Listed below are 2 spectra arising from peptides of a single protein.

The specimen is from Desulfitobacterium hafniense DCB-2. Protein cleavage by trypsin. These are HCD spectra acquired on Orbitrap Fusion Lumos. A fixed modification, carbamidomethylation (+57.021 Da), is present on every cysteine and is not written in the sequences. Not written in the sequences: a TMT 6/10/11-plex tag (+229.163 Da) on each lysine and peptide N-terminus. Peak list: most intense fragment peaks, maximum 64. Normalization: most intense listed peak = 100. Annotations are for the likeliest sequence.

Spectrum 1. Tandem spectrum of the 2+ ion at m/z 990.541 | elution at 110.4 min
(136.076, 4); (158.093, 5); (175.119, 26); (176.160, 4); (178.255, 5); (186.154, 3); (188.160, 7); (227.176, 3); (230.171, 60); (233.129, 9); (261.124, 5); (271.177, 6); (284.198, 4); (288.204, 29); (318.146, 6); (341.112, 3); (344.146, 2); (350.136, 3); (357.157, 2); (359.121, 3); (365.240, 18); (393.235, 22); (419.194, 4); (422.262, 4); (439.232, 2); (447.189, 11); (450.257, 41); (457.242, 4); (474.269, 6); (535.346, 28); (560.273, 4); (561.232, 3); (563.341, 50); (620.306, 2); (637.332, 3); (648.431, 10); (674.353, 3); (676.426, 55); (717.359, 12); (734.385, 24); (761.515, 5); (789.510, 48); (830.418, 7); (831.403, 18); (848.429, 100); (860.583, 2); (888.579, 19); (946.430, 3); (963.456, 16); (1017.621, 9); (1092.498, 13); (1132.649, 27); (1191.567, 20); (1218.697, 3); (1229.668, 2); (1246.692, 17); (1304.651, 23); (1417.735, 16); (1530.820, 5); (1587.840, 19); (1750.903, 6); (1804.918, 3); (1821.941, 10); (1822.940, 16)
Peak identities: 848.429 is y7, 230.171 is tag ion, 676.426 is b4, 563.341 is b3, 789.510 is b5, 450.257 is b2, 288.204 is y2, 535.346 is a3, 1132.649 is b8, 175.119 is y1, 734.385 is y6, 1304.651 is y11, 393.235 is b1, 1191.567 is y10, 888.579 is b6, 1587.840 is y14, 365.240 is a1, 831.403 is y7-NH3, 1246.692 is b9, 1417.735 is y12, 963.456 is y8, 1092.498 is y9, 717.359 is y6-NH3, 447.189 is internal PYGE, 648.431 is a4, 233.129 is internal PY-CO, 1017.621 is b7, 830.418 is y7-H2O, 271.177 is y2-NH3, 318.146 is internal PYG, 474.269 is y4, 761.515 is a5, 261.124 is internal PY, 158.093 is y1-NH3, 1530.820 is y13, 284.198 is internal GLL, 422.262 is a2, 560.273 is internal PYGEL, 136.076 is immonium Y, 457.242 is y4-NH3, 1218.697 is a9, 637.332 is y5, 350.136 is internal YGE, 227.176 is internal LL, 341.112 is internal EDN-H2O, 359.121 is internal EDN, 946.430 is y8-NH3, 860.583 is a6, 1229.668 is b9-NH3, 620.306 is y5-NH3, 344.146 is internal VED
Shortlist:
#1 YGLLLVEDNPYGELR | 99%

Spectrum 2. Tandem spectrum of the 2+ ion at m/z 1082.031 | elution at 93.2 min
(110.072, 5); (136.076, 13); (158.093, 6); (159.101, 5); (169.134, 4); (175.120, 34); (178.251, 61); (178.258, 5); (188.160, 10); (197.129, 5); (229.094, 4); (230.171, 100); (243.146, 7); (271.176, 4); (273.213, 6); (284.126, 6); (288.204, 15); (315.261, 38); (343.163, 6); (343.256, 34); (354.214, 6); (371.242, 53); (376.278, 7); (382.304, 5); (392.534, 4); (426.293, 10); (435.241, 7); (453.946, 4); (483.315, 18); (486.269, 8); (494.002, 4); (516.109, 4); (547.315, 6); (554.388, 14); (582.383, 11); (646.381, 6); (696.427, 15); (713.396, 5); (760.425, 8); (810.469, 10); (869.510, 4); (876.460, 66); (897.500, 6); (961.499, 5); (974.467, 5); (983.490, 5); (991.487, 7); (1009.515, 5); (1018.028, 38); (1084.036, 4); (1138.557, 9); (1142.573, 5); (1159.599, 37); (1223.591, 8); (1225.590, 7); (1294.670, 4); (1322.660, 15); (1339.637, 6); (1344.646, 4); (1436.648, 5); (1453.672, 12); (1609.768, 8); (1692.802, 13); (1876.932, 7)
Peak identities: 230.171 is tag ion, 876.460 is y7-CH4SO, 371.242 is y3-CH4SO, 315.261 is a1, 1159.599 is b9-CH4SO, 175.120 is y1, 343.256 is b1, 483.315 is b3-CH4SO, 696.427 is b5-CH4SO, 288.204 is y2, 1322.660 is b10-CH4SO, 136.076 is immonium Y, 1453.672 is y12-CH4SO, 582.383 is b4-CH4SO, 810.469 is b6-CH4SO, 426.293 is b2-CH4SO, 1138.557 is y9-CH4SO, 1223.591 is b9, 1609.768 is y14-CH4SO, 486.269 is y4-CH4SO, 760.425 is b5, 435.241 is y3, 991.487 is y8-CH4SO, 1225.590 is y10-CH4SO, 1339.637 is y11-CH4SO, 897.500 is b7-CH4SO, 343.163 is internal VQD, 547.315 is b3, 646.381 is b4, 158.093 is y1-NH3, 713.396 is y6-CH4SO, 961.499 is b7, 271.176 is y2-NH3
Shortlist:
#1 LM[+15.9949]GVNNSFDYVQDM[+15.9949]IR | 98%

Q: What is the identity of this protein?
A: Putative transcriptional regulator, GntR family (Dhaf_3288, B8G2F6).

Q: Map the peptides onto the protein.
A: YGLLLVEDNPYGELR (193-207), LMGVNNSFDYVQDMIR (325-340).

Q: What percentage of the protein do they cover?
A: Out of 386 residues, 31; that is 8%.